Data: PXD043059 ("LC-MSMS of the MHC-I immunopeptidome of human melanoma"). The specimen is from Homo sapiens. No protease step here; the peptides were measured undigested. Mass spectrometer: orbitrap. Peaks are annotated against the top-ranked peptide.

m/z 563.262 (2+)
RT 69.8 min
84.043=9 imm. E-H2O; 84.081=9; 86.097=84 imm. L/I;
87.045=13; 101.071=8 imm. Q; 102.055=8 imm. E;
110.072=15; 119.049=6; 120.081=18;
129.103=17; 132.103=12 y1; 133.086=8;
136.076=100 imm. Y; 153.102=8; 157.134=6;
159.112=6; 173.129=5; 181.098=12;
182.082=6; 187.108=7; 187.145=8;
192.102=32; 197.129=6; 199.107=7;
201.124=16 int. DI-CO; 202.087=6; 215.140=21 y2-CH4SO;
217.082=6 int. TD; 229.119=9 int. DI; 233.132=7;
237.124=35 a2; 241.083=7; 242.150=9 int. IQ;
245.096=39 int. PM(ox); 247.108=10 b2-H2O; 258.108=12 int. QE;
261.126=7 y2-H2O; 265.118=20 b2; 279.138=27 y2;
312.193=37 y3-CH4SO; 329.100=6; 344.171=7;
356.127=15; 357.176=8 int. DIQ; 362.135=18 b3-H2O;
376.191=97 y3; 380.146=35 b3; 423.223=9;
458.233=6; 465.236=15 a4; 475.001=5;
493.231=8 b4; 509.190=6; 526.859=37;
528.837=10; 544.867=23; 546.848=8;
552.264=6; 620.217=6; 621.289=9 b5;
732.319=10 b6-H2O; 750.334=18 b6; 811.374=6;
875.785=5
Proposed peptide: YTDIQEPM(ox)L
ID confidence: 0.99
Modified residues: oxidation on M8
Molecular formula: C49H76N10O18S
Theoretical neutral mass: 1124.5060 Da
Intensity explained: 65%
Cleavages seen: 7 of 8
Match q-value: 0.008
Measured neutral mass: 1124.509 Da
Order not fixed by the main ion series: Y1-T2